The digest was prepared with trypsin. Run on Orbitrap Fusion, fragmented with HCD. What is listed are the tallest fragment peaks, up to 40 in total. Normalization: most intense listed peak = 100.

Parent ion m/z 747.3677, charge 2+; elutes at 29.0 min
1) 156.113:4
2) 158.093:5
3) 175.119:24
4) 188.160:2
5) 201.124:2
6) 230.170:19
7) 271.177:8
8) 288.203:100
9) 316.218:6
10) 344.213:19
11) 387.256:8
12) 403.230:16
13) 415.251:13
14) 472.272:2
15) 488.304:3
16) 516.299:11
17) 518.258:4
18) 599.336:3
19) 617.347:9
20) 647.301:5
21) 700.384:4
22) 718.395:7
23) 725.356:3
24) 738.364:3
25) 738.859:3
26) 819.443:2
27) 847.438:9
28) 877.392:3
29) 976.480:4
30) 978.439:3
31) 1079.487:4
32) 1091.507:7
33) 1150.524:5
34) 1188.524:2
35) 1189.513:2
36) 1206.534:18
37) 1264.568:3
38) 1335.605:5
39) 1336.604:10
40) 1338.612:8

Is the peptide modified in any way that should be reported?
Yes, namely a TMT 6/10/11-plex tag on the N-terminus.

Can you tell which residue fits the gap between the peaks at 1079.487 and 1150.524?
For a gap of 71.037, the match is alanine (A), with residue mass 71.037.

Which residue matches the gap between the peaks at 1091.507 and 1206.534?
Spacing 115.027 -> aspartate (D), residue mass 115.027.

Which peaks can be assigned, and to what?
y(1) +R 175.119, y(2) +L 288.203, y(3) +D 403.230, y(4) +D 518.258, y(5) +E 647.301, y(7) +TE 877.392, y(8) +T 978.439, y(9) +T 1079.487, y(10) +A 1150.524, b(1) +[TMT6plex]-N 344.213, b(2) +A 415.251, b(3) +T 516.299, b(4) +T 617.347, b(5) +T 718.395, b(6) +E 847.438, b(7) +E 976.480, b(8) +D 1091.507, b(9) +D 1206.534, y(1)-17 158.093, y(2)-17 271.177, b(4)-18 599.336, b(5)-18 700.384, b(9)-18 1188.524, b(9)-17 1189.513, a(1) 316.218, a(2) 387.256, a(3) 488.304, a(6) 819.443, precursor-18^2 738.364, precursor-17^2 738.859, intact tag 230.170

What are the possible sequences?
[TMT6plex]-NATTTEEDDLR - almost certain

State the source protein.
GH17801p (Dmel\CG17660, Q9VQ34), residues 491 to 501.